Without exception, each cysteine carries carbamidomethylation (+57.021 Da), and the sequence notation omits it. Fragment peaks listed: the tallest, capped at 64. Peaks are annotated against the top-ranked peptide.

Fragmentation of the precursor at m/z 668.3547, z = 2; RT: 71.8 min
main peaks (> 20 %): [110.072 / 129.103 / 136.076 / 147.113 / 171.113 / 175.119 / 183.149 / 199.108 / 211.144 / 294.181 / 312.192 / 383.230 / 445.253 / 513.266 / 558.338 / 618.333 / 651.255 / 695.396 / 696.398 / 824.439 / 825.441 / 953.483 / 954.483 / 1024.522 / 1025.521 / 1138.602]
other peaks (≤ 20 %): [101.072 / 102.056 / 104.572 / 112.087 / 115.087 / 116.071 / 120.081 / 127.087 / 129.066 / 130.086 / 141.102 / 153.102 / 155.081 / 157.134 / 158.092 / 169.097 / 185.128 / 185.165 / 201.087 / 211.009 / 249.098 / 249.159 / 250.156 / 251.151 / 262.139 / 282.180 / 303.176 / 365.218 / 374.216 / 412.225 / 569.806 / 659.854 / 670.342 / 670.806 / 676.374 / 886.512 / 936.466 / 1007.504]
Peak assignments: a2 = 171.113, b2 = 199.108, imm H = 110.072, y1 = 175.119, y5 = 445.253, y7 = 695.396, y6 = 558.338, b3 = 312.192, y8 = 824.439, y10 = 1024.522, b4 = 383.230, b3-H2O = 294.181, y9 = 953.483, int PLA = 282.180, y4 = 374.216, y3 = 303.176, b4-H2O = 365.218, y1-NH3 = 158.092, imm R-NH3 = 112.087, imm E = 102.056
Top hit: TPLAEEHLAAGAR - 99%
Elemental formula: C57H94N18O19 | Matched intensity: 41% | From protein: Aminomethyltransferase (gcvT, Q7WP31) | Location: 8-20 | Protein's organism: Bordetella bronchiseptica | Residues the ladder does not order: T1-P2, G11-A12

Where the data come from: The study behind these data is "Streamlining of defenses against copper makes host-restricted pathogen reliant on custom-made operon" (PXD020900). The sample was taken from Bordetella bronchiseptica. Digestion enzyme: trypsin. What were the spectra measured on? Q Exactive.